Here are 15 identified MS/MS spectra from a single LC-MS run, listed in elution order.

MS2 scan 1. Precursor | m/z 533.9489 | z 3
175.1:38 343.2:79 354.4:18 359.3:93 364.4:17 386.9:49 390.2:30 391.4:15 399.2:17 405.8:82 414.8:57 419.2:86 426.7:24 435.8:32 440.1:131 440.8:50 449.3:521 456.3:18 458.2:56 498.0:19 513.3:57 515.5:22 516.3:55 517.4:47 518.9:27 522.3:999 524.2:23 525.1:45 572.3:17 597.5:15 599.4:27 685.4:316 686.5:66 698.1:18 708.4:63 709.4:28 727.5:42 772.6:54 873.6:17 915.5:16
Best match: RLEEAQTSPAPTTAK
Match confidence: 90%
Lower-ranked matches: none close
Peak annotations: 343.2: y7++ | 386.9: y8++ | 405.8: b7-H2O++ | 414.8: b7++ | 449.3: b8-H2O++ | 599.4: b5 | 685.4: y7 | 686.5: y7 M+1 | 772.6: y8 | 873.6: y9 | 915.5: b8

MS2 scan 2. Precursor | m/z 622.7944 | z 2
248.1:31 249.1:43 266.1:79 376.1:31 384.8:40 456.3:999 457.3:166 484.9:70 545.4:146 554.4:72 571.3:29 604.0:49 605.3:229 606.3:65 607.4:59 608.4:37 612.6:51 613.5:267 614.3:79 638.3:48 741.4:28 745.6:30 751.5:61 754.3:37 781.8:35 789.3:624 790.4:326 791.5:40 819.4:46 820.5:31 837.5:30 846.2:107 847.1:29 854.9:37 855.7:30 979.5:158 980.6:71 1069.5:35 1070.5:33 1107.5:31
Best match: HQC[+57.0215]TFDPALR
Match confidence: 99%
Lower-ranked matches: none close
Peak annotations: 248.1: b2-H2O | 249.1: b2-NH3 | 266.1: b2 | 456.3: y4 | 457.3: y4 M+1 | 545.4: y9-H2O++ | 571.3: y5 | 613.5: precursor-H2O++ | 789.3: b6 | 790.4: b6 M+1 | 819.4: y7 | 820.5: y7 M+1 | 979.5: y8 | 980.6: y8 M+1 | 1070.5: b9 | 1107.5: y9

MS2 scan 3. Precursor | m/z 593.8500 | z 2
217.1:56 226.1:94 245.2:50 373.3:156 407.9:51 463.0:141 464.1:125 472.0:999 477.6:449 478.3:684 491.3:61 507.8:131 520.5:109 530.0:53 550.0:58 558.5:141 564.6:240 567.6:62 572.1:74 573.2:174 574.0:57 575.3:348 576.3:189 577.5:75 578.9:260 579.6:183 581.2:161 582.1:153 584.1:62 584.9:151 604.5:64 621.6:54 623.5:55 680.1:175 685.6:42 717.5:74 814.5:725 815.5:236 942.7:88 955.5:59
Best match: FPKPLLSTQR
Match confidence: 99%
Lower-ranked matches: none close
Peak annotations: 217.1: a2 | 245.2: b2 | 373.3: b3 | 407.9: y7++ | 463.0: y8-H2O++ | 472.0: y8++ | 491.3: y4 | 520.5: y9++ | 584.9: precursor-H2O++ | 604.5: y5 | 717.5: y6 | 814.5: y7 | 815.5: y7 M+1 | 942.7: y8

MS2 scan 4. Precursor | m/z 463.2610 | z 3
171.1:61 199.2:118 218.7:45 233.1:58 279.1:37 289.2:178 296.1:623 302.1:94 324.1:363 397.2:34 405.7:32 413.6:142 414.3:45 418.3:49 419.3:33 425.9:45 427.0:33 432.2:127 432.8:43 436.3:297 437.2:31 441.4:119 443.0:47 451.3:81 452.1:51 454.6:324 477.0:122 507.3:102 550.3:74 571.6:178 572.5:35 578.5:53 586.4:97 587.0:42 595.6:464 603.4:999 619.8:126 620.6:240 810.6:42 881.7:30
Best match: VVIKPDGTAAFGGR
Match confidence: 90%
Lower-ranked matches: none close
Peak annotations: 171.1: a2 | 199.2: b2 | 218.7: y4++ | 289.2: y3 | 405.7: b8++ | 436.3: y4 | 437.2: y4 M+1 | 441.4: b9++ | 477.0: b10++ | 507.3: y5 | 550.3: b11++ | 578.5: y6 | 586.4: y12-H2O++ | 595.6: y12++ | 810.6: b8

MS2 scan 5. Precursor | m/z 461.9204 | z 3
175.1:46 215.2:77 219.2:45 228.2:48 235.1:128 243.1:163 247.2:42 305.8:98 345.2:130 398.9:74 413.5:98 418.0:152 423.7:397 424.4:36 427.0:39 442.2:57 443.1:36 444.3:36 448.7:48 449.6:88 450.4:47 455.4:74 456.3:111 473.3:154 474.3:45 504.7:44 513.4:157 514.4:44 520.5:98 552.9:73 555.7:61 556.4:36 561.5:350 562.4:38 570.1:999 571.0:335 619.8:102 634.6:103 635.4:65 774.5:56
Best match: DFLRIEHQAVR
Match confidence: 99%
Lower-ranked matches: none close
Peak annotations: 175.1: y1 | 235.1: a2 | 305.8: y5++ | 345.2: y3 | 423.7: y10+++ | 427.0: y7++ | 473.3: y4 | 474.3: y4 M+1 | 520.5: b8++ | 555.7: b9++ | 561.5: y9++ | 774.5: b6

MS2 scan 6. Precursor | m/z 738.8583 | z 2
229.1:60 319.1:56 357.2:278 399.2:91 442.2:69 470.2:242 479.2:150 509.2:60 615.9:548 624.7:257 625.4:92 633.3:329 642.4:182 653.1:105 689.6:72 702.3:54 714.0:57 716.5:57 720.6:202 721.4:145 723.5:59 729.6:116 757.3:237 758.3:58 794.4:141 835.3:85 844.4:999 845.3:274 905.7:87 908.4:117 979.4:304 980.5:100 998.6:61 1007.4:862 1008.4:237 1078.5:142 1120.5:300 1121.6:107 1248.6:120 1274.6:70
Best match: VGEIVANGDLC[+57.0215]SSR
Match confidence: 85%
Lower-ranked matches: none close
Peak annotations: 399.2: b4 | 470.2: a5 | 509.2: y4 | 689.6: y13++ | 723.5: b8-NH3 | 794.4: y7 | 908.4: y8 | 979.4: y9 | 980.5: y9 M+1 | 1078.5: y10 | 1274.6: a13

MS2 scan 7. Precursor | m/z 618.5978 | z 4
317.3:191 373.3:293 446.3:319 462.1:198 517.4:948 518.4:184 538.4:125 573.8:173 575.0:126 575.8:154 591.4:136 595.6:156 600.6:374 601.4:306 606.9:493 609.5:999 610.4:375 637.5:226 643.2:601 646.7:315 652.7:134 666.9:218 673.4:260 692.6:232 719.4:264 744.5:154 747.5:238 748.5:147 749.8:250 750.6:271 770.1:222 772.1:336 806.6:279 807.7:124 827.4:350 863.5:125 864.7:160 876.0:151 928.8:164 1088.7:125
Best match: LGPRPLIILDHSTKGEAGVAEAAR
Match confidence: 90%
Lower-ranked matches: none close
Peak annotations: 317.3: y3 | 446.3: y4 | 462.1: y14+++ | 517.4: y5 | 518.4: y5 M+1 | 575.8: y17+++ | 600.6: b17+++ | 652.7: b19+++ | 673.4: y7 | 692.6: y14++ | 744.5: y8 | 747.5: b7 | 748.5: b7 M+1 | 749.8: y15++ | 806.6: y16++ | 864.7: b16++ | 928.8: b18++ | 1088.7: b10

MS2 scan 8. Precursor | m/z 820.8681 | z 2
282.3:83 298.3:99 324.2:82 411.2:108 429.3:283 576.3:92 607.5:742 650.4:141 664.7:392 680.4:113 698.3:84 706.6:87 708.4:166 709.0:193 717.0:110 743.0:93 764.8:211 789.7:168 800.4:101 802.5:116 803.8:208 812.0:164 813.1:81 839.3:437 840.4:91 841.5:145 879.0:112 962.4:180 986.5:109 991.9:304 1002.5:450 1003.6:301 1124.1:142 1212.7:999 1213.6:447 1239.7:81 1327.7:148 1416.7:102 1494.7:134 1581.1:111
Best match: LLSDPLYC[+57.0215]EC[+57.0215]GGEK
Match confidence: 99%
Lower-ranked matches: none close
Peak annotations: 411.2: b4-H2O or y7-H2O++ | 429.3: b4 | 664.7: y11++ | 764.8: y13++ | 802.5: b7 | 812.0: precursor-H2O++ | 839.3: y7 | 840.4: y7 M+1 | 962.4: b8 | 1002.5: y8 | 1003.6: y8 M+1 | 1212.7: y10 | 1213.6: y10 M+1 | 1327.7: y11 | 1494.7: b13

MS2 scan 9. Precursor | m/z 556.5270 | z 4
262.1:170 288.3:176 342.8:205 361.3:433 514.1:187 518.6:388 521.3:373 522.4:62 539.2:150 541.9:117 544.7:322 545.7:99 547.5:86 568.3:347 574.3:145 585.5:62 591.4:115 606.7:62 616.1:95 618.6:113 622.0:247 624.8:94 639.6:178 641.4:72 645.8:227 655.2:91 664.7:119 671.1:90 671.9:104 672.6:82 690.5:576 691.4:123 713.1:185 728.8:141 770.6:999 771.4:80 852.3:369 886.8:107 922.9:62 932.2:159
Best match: LVTGDKGEHNILFDYC[+57.0215]VSR
Match confidence: 90%
Lower-ranked matches: none close
Peak annotations: 262.1: y2 | 342.8: y5++ | 361.3: y3 | 514.1: b14+++ | 518.6: y12+++ | 521.3: y4 | 522.4: y4 M+1 | 568.3: b15+++ | 618.6: y15+++ | 622.0: b16+++ | 639.6: b12++ | 713.1: b13++ | 770.6: b14++ | 852.3: b15++ | 922.9: b16-H2O++ | 932.2: b16++

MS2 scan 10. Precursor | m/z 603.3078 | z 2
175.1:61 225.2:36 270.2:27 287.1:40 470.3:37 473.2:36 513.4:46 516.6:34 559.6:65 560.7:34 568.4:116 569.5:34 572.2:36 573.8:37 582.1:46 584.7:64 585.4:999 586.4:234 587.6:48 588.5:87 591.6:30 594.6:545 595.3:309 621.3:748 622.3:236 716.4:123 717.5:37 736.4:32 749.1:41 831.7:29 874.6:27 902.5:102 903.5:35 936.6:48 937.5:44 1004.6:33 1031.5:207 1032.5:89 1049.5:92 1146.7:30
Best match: RLSLDMWER
Match confidence: 99%
Lower-ranked matches: none close
Peak annotations: 175.1: y1 | 270.2: b2 | 287.1: y2-NH3 | 470.3: b4 | 473.2: y3-NH3 | 568.4: b5-NH3 | 569.5: b5-NH3 M+1 | 585.4: b5 | 586.4: b5 M+1 | 594.6: precursor-H2O++ | 595.3: precursor-NH3++ | 621.3: y4 | 622.3: y4 M+1 | 716.4: b6 | 717.5: b6 M+1 | 736.4: y5 | 874.6: a7 | 902.5: b7 | 903.5: b7 M+1 | 936.6: y7 | 1031.5: b8 | 1049.5: y8

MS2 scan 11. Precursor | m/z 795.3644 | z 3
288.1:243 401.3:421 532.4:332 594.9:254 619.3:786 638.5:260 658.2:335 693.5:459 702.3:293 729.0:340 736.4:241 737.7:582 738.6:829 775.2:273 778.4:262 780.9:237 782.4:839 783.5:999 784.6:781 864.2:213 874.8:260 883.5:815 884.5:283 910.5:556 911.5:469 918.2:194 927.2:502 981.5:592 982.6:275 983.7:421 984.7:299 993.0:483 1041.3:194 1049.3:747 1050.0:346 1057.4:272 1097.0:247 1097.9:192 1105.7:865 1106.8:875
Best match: DRPC[+57.0215]EPASSGMSQAQYSMLIR
Match confidence: 99%
Lower-ranked matches: none close
Peak annotations: 288.1: y2 | 401.3: y3 | 532.4: y4 | 594.9: b11++ | 619.3: y5 | 638.5: b12++ | 658.2: b5 | 702.3: b13++ | 736.4: y13++ | 737.7: b14++ | 782.4: y6 | 864.2: y16++ | 874.8: b16-NH3++ or b16-H2O++ | 883.5: b16++ | 910.5: y7 | 927.2: b17++ | 981.5: y8 | 982.6: y8 M+1 | 1049.3: b19++ | 1057.4: b10 | 1105.7: b20++

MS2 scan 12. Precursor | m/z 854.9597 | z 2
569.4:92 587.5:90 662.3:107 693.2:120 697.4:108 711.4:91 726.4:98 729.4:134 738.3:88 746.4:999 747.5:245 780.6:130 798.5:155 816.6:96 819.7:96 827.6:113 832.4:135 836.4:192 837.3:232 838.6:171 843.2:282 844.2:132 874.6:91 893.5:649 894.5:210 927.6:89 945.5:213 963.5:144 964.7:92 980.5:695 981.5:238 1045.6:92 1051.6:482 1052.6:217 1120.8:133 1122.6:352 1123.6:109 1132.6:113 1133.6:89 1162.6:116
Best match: VLSSSLAASFPTSNVTK
Match confidence: 90%
Lower-ranked matches: none close
Peak annotations: 569.4: b6-H2O | 587.5: b6 | 711.4: b8-H2O | 729.4: b8 | 746.4: y7 | 747.5: y7 M+1 | 798.5: b9-H2O | 893.5: y8 | 894.5: y8 M+1 | 945.5: b10-H2O | 963.5: b10 | 964.7: b10 M+1 | 980.5: y9 | 981.5: y9 M+1 | 1051.6: y10 | 1052.6: y10 M+1 | 1122.6: y11 | 1123.6: y11 M+1

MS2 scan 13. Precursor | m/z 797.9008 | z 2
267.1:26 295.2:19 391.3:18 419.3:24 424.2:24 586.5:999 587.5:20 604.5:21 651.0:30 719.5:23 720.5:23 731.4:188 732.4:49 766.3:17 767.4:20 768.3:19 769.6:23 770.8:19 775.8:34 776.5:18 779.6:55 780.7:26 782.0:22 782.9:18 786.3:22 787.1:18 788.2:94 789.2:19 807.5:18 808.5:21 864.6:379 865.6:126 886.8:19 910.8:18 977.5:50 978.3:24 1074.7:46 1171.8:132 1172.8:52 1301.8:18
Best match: YMEPPIPYSSLAAR
Match confidence: 99%
Lower-ranked matches: none close
Peak annotations: 267.1: a2 | 295.2: b2 | 424.2: b3 | 586.5: y11++ | 604.5: y6 | 651.0: y12++ | 731.4: b6 | 732.4: b6 M+1 | 767.4: y7 | 864.6: y8 | 865.6: y8 M+1 | 1074.7: y10 | 1171.8: y11 | 1172.8: y11 M+1

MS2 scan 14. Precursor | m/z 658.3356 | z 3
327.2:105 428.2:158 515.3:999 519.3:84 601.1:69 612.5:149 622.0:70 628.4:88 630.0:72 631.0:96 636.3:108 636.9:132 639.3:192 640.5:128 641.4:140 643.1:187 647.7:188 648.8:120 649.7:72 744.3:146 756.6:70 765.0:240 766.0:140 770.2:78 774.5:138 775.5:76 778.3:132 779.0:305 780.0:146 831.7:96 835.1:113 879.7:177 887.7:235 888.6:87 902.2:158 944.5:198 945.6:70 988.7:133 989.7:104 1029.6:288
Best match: GLPAFPTFIPPEDEDLSK
Match confidence: 90%
Lower-ranked matches: none close
Peak annotations: 515.3: y9++ | 744.3: y13++ | 756.6: b14++ | 902.2: y16++ | 944.5: b9 | 945.6: b9 M+1 | 1029.6: y9

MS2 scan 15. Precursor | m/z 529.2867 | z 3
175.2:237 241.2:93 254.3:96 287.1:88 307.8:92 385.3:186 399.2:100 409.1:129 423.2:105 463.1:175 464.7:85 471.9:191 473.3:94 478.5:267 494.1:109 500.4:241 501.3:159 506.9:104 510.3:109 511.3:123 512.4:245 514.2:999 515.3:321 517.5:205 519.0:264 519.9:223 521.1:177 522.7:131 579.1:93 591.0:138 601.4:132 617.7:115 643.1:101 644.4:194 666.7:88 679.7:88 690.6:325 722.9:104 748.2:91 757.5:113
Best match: STLQDVLDTVELPR
Match confidence: 99%
Lower-ranked matches: none close
Peak annotations: 175.2: y1 | 254.3: y2-H2O | 385.3: y3 | 471.9: y8++ | 514.2: y4 | 515.3: y4 M+1 | 579.1: y10++ | 601.4: b11++ | 643.1: y11++ | 644.4: b6 | 690.6: y12-H2O++ | 757.5: b7

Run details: Sample origin: Trypanosoma brucei brucei TREU927. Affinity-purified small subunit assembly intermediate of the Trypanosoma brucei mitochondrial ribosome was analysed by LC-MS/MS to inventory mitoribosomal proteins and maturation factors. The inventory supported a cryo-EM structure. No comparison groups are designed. Experimental condition: strain: TREU927; material: affinity-purified mitoribosomal small subunit assembly intermediate. The digestion used trypsin. Which instrument? LTQ Orbitrap Elite. MS2 resolution: low (0.5 m/z tolerance).